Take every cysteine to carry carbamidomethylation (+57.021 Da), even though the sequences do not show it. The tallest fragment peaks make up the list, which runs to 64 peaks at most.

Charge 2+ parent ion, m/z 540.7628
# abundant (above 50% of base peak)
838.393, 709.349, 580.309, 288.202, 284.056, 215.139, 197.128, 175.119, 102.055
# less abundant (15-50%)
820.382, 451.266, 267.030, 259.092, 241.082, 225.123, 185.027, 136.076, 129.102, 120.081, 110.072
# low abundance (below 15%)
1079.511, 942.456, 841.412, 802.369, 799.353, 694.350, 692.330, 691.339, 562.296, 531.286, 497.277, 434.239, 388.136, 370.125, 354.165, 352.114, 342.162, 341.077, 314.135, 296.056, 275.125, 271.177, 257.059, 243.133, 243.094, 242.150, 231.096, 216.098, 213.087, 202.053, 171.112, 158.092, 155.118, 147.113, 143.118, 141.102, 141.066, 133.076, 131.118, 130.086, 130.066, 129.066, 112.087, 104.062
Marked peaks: 175.119 y1 +R; 288.202 y2 +L; 451.266 y3 +Y; 580.309 y4 +E; 709.349 y5 +E; 838.393 y6 +E; 243.133 b2 +EL; 158.092 y1-NH3; 271.177 y2-NH3; 434.239 y3-NH3; 562.296 y4-H2O; 691.339 y5-H2O; 692.330 y5-NH3; 820.382 y6-H2O; 225.123 b2-H2O; 354.165 b3-H2O; 102.055 a1; 215.139 a2; 231.096 internal-EE-CO; 241.082 internal-EE-H2O; 259.092 internal-EE; 370.125 internal-EEE-H2O; 388.136 internal-EEE; 112.087 imm R-NH3; 136.076 imm Y
Interpretation: ELEEEYLR 99%
Modified residues: none | Monoisotopic mass: 1079.5135 Da | Precursor error: -2.3 ppm | Backbone bonds with an ion: 6 of 7 | Species: Danio rerio | Order not shown by the fragments: E1-L2

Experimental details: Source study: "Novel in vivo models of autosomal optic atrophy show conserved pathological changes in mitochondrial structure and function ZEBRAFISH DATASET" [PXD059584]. Biological source: Danio rerio. Sample details: material: larval heads. Protease: trypsin. Instrument of acquisition: Q Exactive. Fragments with a clear isotope pattern were recalculated as singly charged ions.